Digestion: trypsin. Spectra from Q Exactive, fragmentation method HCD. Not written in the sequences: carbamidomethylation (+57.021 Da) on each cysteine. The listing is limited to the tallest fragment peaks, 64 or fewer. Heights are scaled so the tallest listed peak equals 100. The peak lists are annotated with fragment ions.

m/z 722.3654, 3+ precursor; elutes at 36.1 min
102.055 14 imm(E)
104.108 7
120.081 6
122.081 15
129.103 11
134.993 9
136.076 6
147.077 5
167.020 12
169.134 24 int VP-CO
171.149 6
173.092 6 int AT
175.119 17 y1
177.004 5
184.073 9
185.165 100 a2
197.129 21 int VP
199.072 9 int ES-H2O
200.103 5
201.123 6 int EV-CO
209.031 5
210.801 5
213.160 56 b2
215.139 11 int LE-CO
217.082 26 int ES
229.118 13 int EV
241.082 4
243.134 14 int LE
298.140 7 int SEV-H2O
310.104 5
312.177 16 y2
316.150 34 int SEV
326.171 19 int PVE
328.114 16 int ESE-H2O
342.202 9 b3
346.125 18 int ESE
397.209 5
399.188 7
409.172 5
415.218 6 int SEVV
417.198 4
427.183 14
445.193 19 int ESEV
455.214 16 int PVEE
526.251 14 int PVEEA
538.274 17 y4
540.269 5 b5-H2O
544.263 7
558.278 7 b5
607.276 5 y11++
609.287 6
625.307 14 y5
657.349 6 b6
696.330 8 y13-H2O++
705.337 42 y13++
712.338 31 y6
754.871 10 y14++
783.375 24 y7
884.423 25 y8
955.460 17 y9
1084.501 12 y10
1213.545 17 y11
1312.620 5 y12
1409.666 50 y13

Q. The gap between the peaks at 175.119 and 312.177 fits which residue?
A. Difference 137.058, in line with histidine (H) (residue mass 137.059).

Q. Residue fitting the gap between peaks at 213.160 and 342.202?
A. A difference of 129.042 is observed; it matches glutamate (E), residue mass 129.043.

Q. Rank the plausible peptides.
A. VLESEVVPVEEATASSPEHR, very strong

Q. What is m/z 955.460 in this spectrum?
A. The signal at m/z 955.460 is annotated y9: the last 9 residues (ATASSPEHR), charge 1+.

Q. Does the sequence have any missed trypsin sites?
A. Missed cleavages: none.